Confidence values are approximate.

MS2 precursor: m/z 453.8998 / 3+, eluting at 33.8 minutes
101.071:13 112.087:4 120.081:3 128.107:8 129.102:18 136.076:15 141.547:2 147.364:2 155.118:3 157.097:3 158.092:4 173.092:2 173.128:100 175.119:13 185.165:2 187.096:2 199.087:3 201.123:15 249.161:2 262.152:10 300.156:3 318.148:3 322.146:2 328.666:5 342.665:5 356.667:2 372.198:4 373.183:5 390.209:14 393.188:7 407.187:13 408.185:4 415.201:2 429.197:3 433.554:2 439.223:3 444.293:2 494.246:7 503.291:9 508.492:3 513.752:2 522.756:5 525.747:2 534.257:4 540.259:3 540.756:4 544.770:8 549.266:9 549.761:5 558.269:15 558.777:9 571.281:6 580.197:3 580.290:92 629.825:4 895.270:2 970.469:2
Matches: {"TVATYLGEIQSR and a sodium ion in place of a proton (+21.982 Da), position not fixed by the fragments": "probable, 90%"}
Peak assignments: 101.071 imm. Q, 112.087 imm. R-NH3, 136.076 imm. Y, 158.092 y(1)-NH3, 173.092 internal AT, 173.128 a(2), 175.119 y(1), 187.096 y(3)-NH3^2, 201.123 b(2), 262.152 y(2), 372.198 y(3)-H2O, 373.183 y(3)-NH3, 390.209 y(3), 494.246 y(8)^2, 503.291 y(4), 544.770 y(9)^2, 571.281 y(10)-H2O^2, 580.290 y(10)^2, 629.825 y(11)^2, 970.469 b(9)

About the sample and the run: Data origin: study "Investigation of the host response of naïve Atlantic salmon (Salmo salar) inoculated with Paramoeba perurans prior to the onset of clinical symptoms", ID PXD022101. The sample is from Salmo salar. Experimental condition: material: blood serum. Digestion of the proteins employed trypsin. Instrument used: Q Exactive. Fragmentation used: HCD.